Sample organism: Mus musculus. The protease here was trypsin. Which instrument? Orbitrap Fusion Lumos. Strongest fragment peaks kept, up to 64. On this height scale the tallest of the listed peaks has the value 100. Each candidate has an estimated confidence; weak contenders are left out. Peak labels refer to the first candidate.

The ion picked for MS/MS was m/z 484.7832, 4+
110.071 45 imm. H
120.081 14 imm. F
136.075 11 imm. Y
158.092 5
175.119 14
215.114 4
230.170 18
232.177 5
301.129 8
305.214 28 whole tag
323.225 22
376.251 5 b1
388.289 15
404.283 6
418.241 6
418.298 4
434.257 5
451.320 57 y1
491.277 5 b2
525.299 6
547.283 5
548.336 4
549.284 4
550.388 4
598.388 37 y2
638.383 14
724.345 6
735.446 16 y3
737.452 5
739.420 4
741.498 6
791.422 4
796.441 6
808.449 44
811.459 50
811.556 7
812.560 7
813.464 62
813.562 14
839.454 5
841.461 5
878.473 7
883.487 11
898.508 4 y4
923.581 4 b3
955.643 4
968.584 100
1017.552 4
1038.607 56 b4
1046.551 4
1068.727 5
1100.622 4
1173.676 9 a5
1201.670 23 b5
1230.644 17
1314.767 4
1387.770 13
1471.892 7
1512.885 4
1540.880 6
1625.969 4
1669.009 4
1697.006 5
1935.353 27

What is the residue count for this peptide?
The peptide is 8 residues long.

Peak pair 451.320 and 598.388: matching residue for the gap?
The peaks are 147.068 apart, matching phenylalanine (F) with residue mass 147.068.

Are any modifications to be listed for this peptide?
Yes (a TMTpro tag on the N-terminus, a TMTpro tag on K3 and a TMTpro tag on K8).

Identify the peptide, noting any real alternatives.
- (tmtpro)-ADK(tmtpro)DYHFK(tmtpro) | 99%

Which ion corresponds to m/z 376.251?
m/z 376.251 is due to b1, that is, the first residue (A), charge 1+.

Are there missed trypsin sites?
1, C-terminal to K3.

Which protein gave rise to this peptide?
Nucleophosmin (Npm1, Q61937), residues 25 to 32.